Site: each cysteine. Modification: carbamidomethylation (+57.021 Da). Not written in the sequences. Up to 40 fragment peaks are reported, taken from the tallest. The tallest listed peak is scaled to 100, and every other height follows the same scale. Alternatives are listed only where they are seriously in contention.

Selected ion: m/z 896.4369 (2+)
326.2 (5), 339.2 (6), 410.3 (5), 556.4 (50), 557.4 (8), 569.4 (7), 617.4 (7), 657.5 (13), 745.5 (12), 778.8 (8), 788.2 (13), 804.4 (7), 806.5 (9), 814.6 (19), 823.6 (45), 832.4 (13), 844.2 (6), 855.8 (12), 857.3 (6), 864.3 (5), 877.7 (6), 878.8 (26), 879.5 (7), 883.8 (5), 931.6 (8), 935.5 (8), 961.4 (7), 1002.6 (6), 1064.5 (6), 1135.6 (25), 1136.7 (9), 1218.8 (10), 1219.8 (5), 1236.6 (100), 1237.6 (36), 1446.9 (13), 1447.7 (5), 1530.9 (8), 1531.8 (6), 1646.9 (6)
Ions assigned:
556.4	y5
557.4	y5 M+1
657.5	y6
788.2	b14 2+
804.4	y14 2+
806.5	b7
814.6	b15-H2O 2+
823.6	b15 2+
935.5	b8
1064.5	b9
1135.6	b10
1136.7	b10 M+1
1218.8	b11-H2O
1219.8	b11-H2O M+1
1236.6	b11
1237.6	b11 M+1
1446.9	b13
1447.7	b13 M+1
Candidate: AINRM(+15.99)GFEEATPIQAQ
Match confidence: confident
Mods: oxidation on M5 | Precursor error: -1.6 ppm | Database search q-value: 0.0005 | Source protein: DEAD-box ATP-dependent RNA helicase CshA (cshA, P96614) | Protein positions: 17-32 | Organism: Bacillus subtilis | Neutral mass: 1790.859 Da | Specificity: one end was not made by the enzyme

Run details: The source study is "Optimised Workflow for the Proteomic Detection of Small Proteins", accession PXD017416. Source species: Bacillus subtilis subsp. subtilis str. 168. Conditions of this sample: strain: 168 trp+; material: cells (intracellular proteins); extract: Lys-C digest; method: LTQ Orbitrap Elite, CID. Which fragmentation method? CID. Fragment masses are of low resolution, good to about 0.5 m/z.